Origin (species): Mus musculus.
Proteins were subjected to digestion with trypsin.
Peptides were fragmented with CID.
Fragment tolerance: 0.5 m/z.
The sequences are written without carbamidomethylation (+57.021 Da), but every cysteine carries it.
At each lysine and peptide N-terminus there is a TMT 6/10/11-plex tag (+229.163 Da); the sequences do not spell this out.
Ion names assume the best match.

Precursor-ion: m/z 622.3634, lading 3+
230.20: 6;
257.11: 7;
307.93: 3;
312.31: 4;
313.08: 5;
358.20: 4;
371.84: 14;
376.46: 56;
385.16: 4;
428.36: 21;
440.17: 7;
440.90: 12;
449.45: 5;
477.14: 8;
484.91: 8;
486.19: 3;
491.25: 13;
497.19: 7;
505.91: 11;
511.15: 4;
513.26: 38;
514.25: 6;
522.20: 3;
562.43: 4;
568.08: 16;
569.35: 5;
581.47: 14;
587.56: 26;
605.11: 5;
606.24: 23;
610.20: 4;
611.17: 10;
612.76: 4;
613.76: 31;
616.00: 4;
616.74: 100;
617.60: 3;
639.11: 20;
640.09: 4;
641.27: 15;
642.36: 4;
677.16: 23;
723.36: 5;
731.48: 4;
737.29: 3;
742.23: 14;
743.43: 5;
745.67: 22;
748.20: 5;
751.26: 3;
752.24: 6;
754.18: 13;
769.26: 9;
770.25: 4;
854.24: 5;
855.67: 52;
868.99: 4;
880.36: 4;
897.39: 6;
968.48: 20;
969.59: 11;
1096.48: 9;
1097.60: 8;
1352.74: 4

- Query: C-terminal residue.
  It is lysine (K).

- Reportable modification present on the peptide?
  None.

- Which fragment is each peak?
  y1 (376.46) | y2 (513.26) | y2^2+ (257.11) | y3 (641.27) | y4 (769.26) | y4^2+ (385.16) | y5 (897.39) | y5^2+ (449.45) | y6^2+ (505.91) | y7^2+ (562.43) | y10^2+ (754.18) | b2 (486.19) | b4 (742.23) | b4^2+ (371.84) | b5 (855.67) | b5^2+ (428.36) | b6 (968.48) | b6^2+ (484.91) | b7 (1096.48) | b8^2+ (612.76) | b9 (1352.74) | b9^2+ (677.16) | y4-H2O (751.26) | y4-NH3 (752.24) | y5-NH3 (880.36) | y2 isotope (514.25) | y3 isotope (642.36) | b4 isotope (743.43) | y4 isotope (770.25) | b6 isotope (969.59) | b7 isotope (1097.60)

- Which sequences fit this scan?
  QQQQLLQQQHK
Chance of being right: 0.98
Not ruled out: none